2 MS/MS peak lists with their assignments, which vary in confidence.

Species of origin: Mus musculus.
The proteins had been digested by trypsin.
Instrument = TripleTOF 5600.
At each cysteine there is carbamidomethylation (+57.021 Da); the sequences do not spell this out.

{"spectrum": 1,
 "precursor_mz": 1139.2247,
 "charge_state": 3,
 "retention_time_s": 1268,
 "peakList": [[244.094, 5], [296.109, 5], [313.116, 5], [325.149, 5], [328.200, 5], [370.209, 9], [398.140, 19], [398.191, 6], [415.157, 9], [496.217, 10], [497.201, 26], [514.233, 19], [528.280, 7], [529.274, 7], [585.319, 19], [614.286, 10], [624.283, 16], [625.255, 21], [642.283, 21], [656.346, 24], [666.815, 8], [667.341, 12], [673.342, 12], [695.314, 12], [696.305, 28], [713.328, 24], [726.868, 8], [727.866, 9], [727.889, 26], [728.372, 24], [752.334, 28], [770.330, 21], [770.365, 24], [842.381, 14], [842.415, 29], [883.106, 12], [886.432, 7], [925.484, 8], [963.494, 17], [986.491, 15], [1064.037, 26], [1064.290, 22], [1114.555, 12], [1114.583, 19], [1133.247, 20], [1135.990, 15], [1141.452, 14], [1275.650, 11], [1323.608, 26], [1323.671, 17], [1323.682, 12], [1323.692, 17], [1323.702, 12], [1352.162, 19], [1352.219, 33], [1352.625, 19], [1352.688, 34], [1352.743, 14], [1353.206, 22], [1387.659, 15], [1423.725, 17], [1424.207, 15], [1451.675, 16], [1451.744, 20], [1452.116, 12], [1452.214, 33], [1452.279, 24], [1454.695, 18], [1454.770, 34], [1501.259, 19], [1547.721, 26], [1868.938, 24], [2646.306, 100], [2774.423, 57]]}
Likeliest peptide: no reliable match

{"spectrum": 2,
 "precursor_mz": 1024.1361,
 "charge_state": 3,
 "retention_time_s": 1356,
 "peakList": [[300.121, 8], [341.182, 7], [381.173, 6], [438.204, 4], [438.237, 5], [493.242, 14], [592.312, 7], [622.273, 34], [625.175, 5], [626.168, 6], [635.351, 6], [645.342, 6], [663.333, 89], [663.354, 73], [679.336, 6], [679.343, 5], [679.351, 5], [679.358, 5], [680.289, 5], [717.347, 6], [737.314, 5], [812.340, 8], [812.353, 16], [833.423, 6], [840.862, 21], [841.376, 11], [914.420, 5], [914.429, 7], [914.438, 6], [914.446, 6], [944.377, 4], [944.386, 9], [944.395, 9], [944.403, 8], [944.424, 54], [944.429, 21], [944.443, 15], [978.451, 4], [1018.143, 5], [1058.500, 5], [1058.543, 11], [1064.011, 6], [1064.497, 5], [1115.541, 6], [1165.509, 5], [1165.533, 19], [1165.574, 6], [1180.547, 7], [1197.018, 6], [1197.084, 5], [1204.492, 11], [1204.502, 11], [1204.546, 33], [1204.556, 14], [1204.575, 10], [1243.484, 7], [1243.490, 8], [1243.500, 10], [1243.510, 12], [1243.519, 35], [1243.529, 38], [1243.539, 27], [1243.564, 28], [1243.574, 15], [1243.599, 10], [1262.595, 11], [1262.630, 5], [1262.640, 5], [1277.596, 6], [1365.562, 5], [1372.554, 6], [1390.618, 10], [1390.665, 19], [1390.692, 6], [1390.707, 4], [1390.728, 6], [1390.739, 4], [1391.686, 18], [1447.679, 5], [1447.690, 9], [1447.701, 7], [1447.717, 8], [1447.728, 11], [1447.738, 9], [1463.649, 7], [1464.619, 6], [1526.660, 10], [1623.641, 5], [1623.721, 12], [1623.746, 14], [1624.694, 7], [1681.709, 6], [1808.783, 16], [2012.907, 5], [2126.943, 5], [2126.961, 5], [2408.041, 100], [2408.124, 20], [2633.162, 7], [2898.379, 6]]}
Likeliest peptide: GLP(ox)GPPGAP(ox)GPQGFQGPPGEP(ox)GEP(ox)GGSGPM(ox)GPR
Conf.: 0.15
Alternative assignments: GLP(ox)GPPGAP(ox)GPQGFQGPPGEP(ox)GEP(ox)GGSGP(ox)MGPR, probability 0.10; GLP(ox)GPPGAP(ox)GPQGFQGPPGEP(ox)GEP(ox)GGSGPMGP(ox)R, probability 0.10
Localization is not certain.
Annotated peaks (top candidate):
y25	2408.041
b8	663.354
y10	944.424
y13^2	622.273
y25^2	1204.546
y13	1243.539
y18^2	840.862
b15	1390.665
y17^2	812.353
y19	1808.783
internal P(ox)GPPGA	493.242
y17	1623.721
b12	1058.543
y16	1526.660
internal GEP(ox)	300.121
b7	592.312
y28	2633.162
b16	1447.701
b4	341.182
a8	635.351
b10	833.423
b8-H2O	645.342
b13	1115.541
y7	717.347
y14	1372.554
b14	1262.630
y21	2012.907
precursor-H2O^3	1018.143
b23	2126.961
b5	438.237